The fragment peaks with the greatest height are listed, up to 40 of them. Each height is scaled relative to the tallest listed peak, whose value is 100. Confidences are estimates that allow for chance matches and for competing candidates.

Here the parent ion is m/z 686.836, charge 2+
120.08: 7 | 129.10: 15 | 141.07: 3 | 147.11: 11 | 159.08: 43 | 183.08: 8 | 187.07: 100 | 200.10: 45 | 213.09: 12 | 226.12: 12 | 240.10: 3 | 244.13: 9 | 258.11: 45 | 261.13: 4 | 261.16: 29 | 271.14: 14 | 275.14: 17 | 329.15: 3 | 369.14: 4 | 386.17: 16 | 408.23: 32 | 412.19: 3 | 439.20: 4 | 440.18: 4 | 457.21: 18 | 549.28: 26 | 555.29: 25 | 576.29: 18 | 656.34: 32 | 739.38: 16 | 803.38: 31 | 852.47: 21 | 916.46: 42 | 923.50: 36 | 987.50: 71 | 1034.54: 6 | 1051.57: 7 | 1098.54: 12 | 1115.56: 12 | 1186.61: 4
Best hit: DAAQALM(ox)TFFNK
Assignment confidence: 0.99
Theoretical neutral mass: 1371.6493 Da; Protein: Rho GTPase-activating protein 28 (ARHGAP28, Q9P2N2); Location: 509-520; Order not shown by the fragments: D1-A2
Peak annotations: 147.11 is y1 +K; 261.16 is y2 +N; 408.23 is y3 +F; 555.29 is y4 +F; 656.34 is y5 +T; 803.38 is y6 +M(ox); 916.46 is y7 +L; 987.50 is y8 +A; 1115.56 is y9 +Q; 1186.61 is y10 +A; 187.07 is b2 +DA; 258.11 is b3 +A; 386.17 is b4 +Q; 457.21 is b5 +A; 129.10 is y1-18; 244.13 is y2-17; 739.38 is y6-64; 852.47 is y7-64; 923.50 is y8-64; 1051.57 is y9-64; 1098.54 is y9-17; 549.28 is y9-18^2+; 240.10 is b3-18; 369.14 is b4-17; 439.20 is b5-18; 440.18 is b5-17; 159.08 is a2; 200.10 is internal AQ; 271.14 is internal AAQ; 120.08 is Imm-F

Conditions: This one is from Homo sapiens. Protein digestion was performed with trypsin. The method of fragmentation was HCD.